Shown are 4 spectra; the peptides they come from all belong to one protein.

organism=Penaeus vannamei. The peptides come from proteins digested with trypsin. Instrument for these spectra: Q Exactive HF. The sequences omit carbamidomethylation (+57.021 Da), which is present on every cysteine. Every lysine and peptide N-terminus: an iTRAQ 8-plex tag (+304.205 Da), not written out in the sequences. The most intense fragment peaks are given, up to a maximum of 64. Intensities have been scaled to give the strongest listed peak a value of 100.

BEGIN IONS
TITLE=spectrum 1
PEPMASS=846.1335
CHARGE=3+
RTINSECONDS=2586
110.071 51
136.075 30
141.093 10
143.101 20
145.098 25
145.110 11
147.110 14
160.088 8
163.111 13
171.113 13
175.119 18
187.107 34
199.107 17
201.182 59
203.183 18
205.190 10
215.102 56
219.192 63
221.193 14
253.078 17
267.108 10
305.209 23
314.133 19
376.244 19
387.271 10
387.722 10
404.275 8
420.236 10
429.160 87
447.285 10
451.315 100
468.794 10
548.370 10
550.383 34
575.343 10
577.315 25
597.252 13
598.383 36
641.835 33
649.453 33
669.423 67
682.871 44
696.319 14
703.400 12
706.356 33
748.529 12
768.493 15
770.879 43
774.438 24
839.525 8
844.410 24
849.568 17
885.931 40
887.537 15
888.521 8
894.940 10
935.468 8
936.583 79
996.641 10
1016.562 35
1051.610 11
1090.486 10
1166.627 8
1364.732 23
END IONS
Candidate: AAQQAIEHEEEFTVVVK [near certain, 99%]
Identified fragments:
451.315 y(1)+
110.071 imm. H
770.879 b(11)++
885.931 b(13)-H2O++
1016.562 b(7)+
550.383 y(2)+
706.356 b(10)++
641.835 b(9)++
649.453 y(3)+
577.315 b(8)++
774.438 b(5)+
844.410 b(12)++
305.209 tag ion
376.244 b(1)+
849.568 y(5)+
703.400 b(4)+
748.529 y(4)+
575.343 b(3)+
996.641 y(6)+
894.940 b(13)++
447.285 b(2)+
935.468 b(14)-H2O++

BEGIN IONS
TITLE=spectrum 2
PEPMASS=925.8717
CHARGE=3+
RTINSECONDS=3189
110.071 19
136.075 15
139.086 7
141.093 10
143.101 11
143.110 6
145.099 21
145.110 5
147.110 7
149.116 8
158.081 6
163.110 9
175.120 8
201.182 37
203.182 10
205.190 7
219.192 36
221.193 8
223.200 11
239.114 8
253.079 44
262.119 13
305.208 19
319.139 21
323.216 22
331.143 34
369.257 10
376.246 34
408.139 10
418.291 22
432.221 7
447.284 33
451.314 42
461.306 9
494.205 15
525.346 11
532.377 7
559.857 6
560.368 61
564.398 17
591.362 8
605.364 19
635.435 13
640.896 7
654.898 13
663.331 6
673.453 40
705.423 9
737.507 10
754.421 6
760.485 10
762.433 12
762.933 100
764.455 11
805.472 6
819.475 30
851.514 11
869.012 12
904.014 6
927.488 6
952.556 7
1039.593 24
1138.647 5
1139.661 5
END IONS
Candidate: KIAQCVTDLVSTSEALK [near certain, 99%]
Identified fragments:
762.933 b(8)++
451.314 y(1)+
819.475 b(9)++
1039.593 y(7)+
605.364 b(5)++
305.208 tag ion
564.398 y(2)+
635.435 y(3)+
654.898 b(6)++
869.012 b(10)++
525.346 b(4)++
851.514 y(5)+
737.507 b(1)+
369.257 b(1)++
705.423 b(7)++
952.556 y(6)+
904.014 b(11)-NH3++
754.421 b(8)-NH3++
1139.661 y(8)+ 13C
1138.647 y(8)+

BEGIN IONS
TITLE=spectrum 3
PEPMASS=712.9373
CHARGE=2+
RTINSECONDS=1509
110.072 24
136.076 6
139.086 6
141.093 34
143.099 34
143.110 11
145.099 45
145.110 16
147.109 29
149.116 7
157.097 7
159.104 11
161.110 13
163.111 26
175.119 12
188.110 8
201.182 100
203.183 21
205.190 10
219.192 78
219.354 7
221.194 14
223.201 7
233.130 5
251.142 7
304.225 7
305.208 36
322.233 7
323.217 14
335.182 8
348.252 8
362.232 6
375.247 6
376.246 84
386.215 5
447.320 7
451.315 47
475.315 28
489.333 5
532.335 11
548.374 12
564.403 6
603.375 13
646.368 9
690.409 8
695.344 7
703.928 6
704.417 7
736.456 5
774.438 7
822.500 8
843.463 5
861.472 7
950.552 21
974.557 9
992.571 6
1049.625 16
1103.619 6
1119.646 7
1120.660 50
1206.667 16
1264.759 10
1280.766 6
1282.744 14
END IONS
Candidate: AVGAGNSLK [near certain, 99%]
Identified fragments:
376.246 b(1)+
451.315 y(1)+
475.315 b(2)+
950.552 y(7)+
1049.625 y(8)+
603.375 b(4)+
532.335 b(3)+
974.557 b(8)+
348.252 a(1)+
822.500 y(5)+
704.417 prec-NH3++
774.438 b(6)+
861.472 b(7)+
447.320 a(2)+
564.403 y(2)+
703.928 prec-H2O++
843.463 b(7)-H2O+

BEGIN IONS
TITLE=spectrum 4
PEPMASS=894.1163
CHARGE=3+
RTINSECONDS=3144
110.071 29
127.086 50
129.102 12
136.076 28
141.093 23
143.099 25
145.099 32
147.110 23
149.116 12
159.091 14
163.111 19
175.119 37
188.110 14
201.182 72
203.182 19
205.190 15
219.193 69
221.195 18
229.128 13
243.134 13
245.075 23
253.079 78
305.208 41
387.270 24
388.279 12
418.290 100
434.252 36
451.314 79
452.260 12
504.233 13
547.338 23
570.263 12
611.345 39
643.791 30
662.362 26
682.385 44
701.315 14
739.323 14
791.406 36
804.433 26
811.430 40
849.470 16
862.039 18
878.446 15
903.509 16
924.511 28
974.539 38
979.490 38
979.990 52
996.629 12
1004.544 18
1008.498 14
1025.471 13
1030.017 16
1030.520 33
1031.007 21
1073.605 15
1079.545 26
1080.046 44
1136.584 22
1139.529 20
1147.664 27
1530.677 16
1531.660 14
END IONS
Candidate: EIDESM(ox)NFDEIILEACK [near certain, 99%]
Identified fragments:
451.314 y(1)+
682.385 y(3)+
811.430 y(4)+
611.345 y(2)+
434.252 b(1)+
791.406 b(4)+
924.511 y(5)+
662.362 b(3)+
547.338 b(2)+
1139.529 b(7)+
1530.677 b(10)+
878.446 b(5)+
1025.471 b(6)+

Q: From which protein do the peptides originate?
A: I/LWEQ domain-containing protein (C7M84_017129, A0A423SL96).

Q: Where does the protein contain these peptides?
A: AVGAGNSLK (69-77), KIAQCVTDLVSTSEALK (154-170), EIDESMNFDEIILEACK (228-244), AAQQAIEHEEEFTVVVK (367-383).

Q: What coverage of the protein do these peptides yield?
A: The peptides cover 60 of the 595 residues, i.e. 10%.